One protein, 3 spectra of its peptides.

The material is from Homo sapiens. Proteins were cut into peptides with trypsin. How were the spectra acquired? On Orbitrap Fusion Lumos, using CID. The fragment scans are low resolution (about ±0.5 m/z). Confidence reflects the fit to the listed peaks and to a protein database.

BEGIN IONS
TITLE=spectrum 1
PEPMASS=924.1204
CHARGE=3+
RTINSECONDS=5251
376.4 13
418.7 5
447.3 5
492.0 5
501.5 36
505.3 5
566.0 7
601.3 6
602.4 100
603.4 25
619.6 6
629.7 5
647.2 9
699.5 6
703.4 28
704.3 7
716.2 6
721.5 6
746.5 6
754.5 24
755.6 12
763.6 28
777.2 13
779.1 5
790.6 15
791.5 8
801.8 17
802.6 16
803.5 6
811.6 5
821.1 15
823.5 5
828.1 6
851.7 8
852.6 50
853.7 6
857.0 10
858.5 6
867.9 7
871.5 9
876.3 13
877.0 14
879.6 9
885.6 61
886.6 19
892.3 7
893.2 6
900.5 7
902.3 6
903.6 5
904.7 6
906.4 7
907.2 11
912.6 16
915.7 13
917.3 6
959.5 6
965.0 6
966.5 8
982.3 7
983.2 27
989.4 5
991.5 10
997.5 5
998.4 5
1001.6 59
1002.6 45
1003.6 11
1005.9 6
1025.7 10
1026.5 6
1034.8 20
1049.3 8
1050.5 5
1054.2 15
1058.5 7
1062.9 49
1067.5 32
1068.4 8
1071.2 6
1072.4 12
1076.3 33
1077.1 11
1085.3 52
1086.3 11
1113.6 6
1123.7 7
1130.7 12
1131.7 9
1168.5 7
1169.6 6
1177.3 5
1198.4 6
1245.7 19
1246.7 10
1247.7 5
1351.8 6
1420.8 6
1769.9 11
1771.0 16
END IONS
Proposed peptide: SDSEDIC[Carbamidomethyl]LFTK[TMT6plex]DEPNSTPEK[TMT6plex]
Certainty: high, 99%
Annotation:
376.4 y1
501.5 y7^2+
505.3 y2
566.0 y8^2+
602.4 y3
603.4 y3 iso1
647.2 b6
703.4 y4
704.3 y4 iso1
754.5 b11-H2O^2+
763.6 b11^2+
790.6 y5
791.5 y5 iso1
801.8 y10^2+
821.1 b12^2+
852.6 y11^2+
857.0 y18^3+
885.6 b13^2+
902.3 b8-H2O
904.7 y6
1001.6 y7
1002.6 y7 iso1
1025.7 b16-H2O^2+
1034.8 b16^2+
1062.9 y14^2+
1067.5 b9
1068.4 b9 iso1
1076.3 b17-H2O^2+
1085.3 b17^2+
1113.6 y8-NH3
1130.7 y8
1131.7 y8 iso1
1168.5 b10
1169.6 b10 iso1
1245.7 y9
1246.7 y9 iso1
1769.9 b13

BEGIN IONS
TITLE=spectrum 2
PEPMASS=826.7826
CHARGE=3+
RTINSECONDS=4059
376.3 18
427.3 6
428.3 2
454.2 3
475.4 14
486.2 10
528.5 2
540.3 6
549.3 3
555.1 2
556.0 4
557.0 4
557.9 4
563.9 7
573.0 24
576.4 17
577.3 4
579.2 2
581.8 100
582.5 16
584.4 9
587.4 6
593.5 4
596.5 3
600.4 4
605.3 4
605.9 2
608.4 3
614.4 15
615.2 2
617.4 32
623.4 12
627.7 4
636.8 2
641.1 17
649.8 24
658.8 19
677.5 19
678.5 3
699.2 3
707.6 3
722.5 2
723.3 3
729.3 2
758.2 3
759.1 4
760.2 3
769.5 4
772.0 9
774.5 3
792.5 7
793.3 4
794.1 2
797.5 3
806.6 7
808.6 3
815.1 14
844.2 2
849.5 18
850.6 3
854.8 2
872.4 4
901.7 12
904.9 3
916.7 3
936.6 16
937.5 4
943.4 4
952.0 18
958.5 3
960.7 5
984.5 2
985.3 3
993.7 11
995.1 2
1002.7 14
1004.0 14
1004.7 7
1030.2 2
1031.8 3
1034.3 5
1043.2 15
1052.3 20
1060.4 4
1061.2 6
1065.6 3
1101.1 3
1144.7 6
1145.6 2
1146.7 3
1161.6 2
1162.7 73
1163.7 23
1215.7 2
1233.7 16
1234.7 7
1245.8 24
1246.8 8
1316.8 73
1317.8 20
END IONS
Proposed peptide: TASVLSK[TMT6plex]DDVAPESGDTTVK[TMT6plex]
Certainty: high, 99%
Annotation:
376.3 y1
475.4 y2
576.4 y3
577.3 y3 iso1
581.8 y9^2+
614.4 b10-H2O^2+
617.4 y10^2+
623.4 b10^2+
641.1 y14^3+
658.8 b11^2+ or y11-NH3^2+
677.5 y4
678.5 y4 iso1
772.0 b13^2+
774.5 y5-H2O
792.5 y5
793.3 y5 iso1
849.5 y6
850.6 y6 iso1
901.7 b16^2+
916.7 b7
936.6 y7
937.5 y7 iso1
993.7 b18-H2O^2+
1002.7 b18^2+
1004.0 y15^2+
1043.2 b19-H2O^2+
1052.3 b19^2+
1065.6 y8
1146.7 b9
1162.7 y9
1163.7 y9 iso1
1233.7 y10
1234.7 y10 iso1
1245.8 b10
1246.8 b10 iso1
1316.8 b11
1317.8 b11 iso1

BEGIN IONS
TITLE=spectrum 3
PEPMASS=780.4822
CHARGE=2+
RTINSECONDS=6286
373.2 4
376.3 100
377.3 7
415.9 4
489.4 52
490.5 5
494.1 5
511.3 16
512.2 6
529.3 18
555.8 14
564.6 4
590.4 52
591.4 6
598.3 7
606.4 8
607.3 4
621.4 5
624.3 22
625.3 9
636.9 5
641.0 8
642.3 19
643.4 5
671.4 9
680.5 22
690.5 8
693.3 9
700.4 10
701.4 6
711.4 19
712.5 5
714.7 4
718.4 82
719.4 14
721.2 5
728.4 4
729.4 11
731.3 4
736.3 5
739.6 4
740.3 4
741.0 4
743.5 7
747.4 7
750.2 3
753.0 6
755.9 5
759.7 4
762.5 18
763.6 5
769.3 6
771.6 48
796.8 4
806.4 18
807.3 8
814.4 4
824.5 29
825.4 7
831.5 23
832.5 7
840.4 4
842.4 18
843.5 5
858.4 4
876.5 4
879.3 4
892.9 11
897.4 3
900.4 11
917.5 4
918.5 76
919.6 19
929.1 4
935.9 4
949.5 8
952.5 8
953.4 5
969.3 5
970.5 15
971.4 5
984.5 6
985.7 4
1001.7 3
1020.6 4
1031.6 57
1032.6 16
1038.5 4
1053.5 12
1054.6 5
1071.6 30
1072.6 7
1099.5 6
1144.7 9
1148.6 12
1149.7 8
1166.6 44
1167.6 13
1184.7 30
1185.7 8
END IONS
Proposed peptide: TVSQIISLQTLK[TMT6plex]
Certainty: high, 99%
Annotation:
376.3 y1
377.3 y1 iso1
489.4 y2
490.5 y2 iso1
511.3 b5-H2O
529.3 b5
590.4 y3
591.4 y3 iso1
624.3 b6-H2O
642.3 b6
643.4 b6 iso1
680.5 y10^2+
700.4 y4-H2O
711.4 b7-H2O
718.4 y4
719.4 y4 iso1
729.4 b7
771.6 precursor-H2O^2+
824.5 b8-H2O
831.5 y5
832.5 y5 iso1
842.4 b8
843.5 b8 iso1
918.5 y6
919.6 y6 iso1
952.5 b9-H2O
953.4 b9-H2O iso1
970.5 b9
971.4 b9 iso1
1031.6 y7
1032.6 y7 iso1
1053.5 b10-H2O
1071.6 b10
1072.6 b10 iso1
1144.7 y8
1166.6 b11-H2O
1184.7 b11
1185.7 b11 iso1

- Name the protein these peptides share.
  Ribosomal L1 domain-containing protein 1 (RSL1D1, O76021).

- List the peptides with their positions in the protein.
  SDSEDICLFTKDEPNSTPEK (90-109), TVSQIISLQTLK (125-136), TASVLSKDDVAPESGDTTVK (312-331).

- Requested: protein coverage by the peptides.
  11% of the sequence (52 out of 490 residues).